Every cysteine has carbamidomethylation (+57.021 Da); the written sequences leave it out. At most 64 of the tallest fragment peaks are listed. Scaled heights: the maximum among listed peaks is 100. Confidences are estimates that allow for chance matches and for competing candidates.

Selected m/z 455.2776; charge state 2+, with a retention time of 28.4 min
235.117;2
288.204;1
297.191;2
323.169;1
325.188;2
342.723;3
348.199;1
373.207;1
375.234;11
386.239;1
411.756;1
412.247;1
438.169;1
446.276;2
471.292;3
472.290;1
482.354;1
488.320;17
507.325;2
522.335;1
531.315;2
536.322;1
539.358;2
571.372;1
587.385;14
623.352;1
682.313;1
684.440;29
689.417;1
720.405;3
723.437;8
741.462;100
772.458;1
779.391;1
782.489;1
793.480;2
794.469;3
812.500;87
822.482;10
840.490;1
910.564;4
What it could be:
1. PAGPVLSIR [almost certain, 99%]
Mods: none
Elemental formula: C41H72N12O11
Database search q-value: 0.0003
Protein's organism: Mus musculus
Observed mass: 908.541 Da
Peptide ends: one end was not made by the enzyme
Order not shown by the fragments: I8-R9
Fragment ions:
288.20,y2+
375.23,y3+
488.32,y4+
587.39,y5+
684.44,y6+
342.72,y6++
741.46,y7+
812.50,y8+
323.17,b4+
471.29,y4-NH3+
446.28,parent-H2O++
325.19,internal AGPV

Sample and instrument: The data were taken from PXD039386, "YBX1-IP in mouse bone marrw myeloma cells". Sample species: Mus musculus. Conditions of this sample: material: bone marrow myeloma cells; treatment: immunoprecipitation with anti-YBX1 antibody; extract: YBX1 immunoprecipitate, in-gel trypsin digest. The proteins underwent trypsin digestion. MS instrument: Q Exactive HF | fragmentation: CID.